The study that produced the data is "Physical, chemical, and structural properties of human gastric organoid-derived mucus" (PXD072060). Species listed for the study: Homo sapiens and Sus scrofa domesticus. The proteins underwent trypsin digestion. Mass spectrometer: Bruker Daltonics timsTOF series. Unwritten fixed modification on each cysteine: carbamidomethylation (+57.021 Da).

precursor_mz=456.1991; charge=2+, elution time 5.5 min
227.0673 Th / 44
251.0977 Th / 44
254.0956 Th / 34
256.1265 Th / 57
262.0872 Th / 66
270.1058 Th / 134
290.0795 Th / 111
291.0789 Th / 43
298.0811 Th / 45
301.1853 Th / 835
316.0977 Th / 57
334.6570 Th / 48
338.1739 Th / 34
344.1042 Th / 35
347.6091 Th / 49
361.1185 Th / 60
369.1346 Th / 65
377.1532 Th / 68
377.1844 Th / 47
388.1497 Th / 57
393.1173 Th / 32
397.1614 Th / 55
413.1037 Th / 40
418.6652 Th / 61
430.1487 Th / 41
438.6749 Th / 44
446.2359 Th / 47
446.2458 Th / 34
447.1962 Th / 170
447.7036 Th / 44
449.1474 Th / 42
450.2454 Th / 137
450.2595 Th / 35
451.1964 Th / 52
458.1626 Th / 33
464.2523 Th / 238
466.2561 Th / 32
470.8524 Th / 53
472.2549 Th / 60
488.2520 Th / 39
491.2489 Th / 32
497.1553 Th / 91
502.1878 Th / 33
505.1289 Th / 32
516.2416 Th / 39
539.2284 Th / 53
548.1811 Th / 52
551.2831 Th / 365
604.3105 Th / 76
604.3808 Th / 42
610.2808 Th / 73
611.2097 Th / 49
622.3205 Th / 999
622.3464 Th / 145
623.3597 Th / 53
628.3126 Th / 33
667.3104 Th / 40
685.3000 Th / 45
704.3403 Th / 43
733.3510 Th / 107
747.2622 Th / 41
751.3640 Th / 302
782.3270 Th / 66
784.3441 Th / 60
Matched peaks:
ion	m/z
y3	301.1853
y4	464.2523
y5	551.2831
y6	622.3205
y7	751.3640
b2	290.0795
b3	361.1185
b5	611.2097
y6-H2O	604.3105
y7-H2O	733.3510
a2	262.0872
p-H2O^2+	447.1962
Putative peptide: CEASYPGK (prob. 99%)
Bond coverage: 5 of 7 | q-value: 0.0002